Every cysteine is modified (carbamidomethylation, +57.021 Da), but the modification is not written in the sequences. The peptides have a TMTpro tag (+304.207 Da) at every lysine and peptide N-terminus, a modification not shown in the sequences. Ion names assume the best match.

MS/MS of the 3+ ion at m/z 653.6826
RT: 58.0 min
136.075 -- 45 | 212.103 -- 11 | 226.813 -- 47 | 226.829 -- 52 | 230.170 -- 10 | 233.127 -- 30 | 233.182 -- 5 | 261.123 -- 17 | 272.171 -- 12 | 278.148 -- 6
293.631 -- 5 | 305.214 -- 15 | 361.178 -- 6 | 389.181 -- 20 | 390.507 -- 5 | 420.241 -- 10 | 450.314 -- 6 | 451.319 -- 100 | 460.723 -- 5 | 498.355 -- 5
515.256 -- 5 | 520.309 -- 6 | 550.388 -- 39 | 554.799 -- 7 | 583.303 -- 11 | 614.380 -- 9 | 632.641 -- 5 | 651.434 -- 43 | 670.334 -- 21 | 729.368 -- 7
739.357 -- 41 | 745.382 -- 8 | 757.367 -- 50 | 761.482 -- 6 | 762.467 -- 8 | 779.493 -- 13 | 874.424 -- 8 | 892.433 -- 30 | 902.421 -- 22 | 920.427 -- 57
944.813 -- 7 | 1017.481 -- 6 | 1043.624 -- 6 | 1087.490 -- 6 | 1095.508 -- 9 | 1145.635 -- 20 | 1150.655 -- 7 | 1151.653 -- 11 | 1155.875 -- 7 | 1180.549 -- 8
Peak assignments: y(1) +K (451.32), y(2) +V (550.39), y(3) +T (651.43), y(4) +Q (779.49), y(6)++ +PY (520.31), b(1) +D (420.24), b(2) +Y (583.30), b(3) +S (670.33), b(4) +S (757.37), b(5) +Y (920.43), b(6) +P (1017.48), b(7) +Y (1180.55), y(4)-H2O (761.48), y(4)-NH3 (762.47), b(4)-H2O (739.36), b(5)-H2O (902.42), a(4) (729.37), a(5) (892.43), int. YP-CO (233.13), int. YP (261.12), int. PYQ (389.18), imm. Y (136.08), cleaved tag (305.21)
Best hit: DYSSYPYQTVK
P(correct): 99%
Monoisotopic mass: 1958.0282 Da | Explained intensity: 67% | Bonds covered: 10 of 10 | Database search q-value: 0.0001 | Order not fixed by the main ion series: none

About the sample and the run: Protease for the digest: trypsin. The instrument used was Orbitrap Fusion Lumos.